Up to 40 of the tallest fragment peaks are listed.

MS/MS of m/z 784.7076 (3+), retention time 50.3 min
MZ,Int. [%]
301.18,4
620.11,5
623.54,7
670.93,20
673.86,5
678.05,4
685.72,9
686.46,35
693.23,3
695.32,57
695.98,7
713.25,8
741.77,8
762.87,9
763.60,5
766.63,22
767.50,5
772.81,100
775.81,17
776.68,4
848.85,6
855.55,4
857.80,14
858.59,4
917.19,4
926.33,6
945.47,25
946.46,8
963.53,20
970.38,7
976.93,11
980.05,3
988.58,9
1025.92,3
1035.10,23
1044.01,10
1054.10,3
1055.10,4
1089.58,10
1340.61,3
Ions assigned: 988.58 = y8, 1089.58 = y9, 695.32 = y11^2+, 857.80 = y14^2+, 976.93 = y16^2+, 1055.10 = y18^2+, 741.77 = y19^3+, 301.18 = b3, 963.53 = b9, 1044.01 = b18^2+, 686.46 = y11-18^2+, 945.47 = b9-18, 623.54 = b11-18^2+, 673.86 = b12-18^2+, 1035.10 = b18-18^2+
Sequence: ENGVTHPIDYHTTDYVDEIK(+6) (near certain)
Modified residues: a heavy SILAC label on K20; Chemical formula: C97[13C]6H152N26O37; Calculated monoisotopic mass: 2351.1013 Da; Precursor mass error: -0.1 ppm; Intensity explained: 47%; Bond coverage: 9 of 19; Protein match: Synaptic vesicle membrane protein VAT-1 homolog (Vat1, Q62465); Taxon: Mus musculus; Residues whose order the peaks leave open: T5-H6, P7-D9, Y10-H11, T13-E18, I19-K20

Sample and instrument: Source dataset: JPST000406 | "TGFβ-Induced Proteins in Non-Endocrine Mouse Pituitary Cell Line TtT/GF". Taxonomy: Mus musculus. The sample: strain: TtT/GF; material: cultured cells; silac mix: vehicle (light) and SB431542 TGFβ receptor I inhibitor (heavy); fraction: fraction 3. The protein sample was treated with trypsin for digestion. For these measurements the instrument was LTQ Orbitrap. Fragment m/z values are accurate only to about 0.5.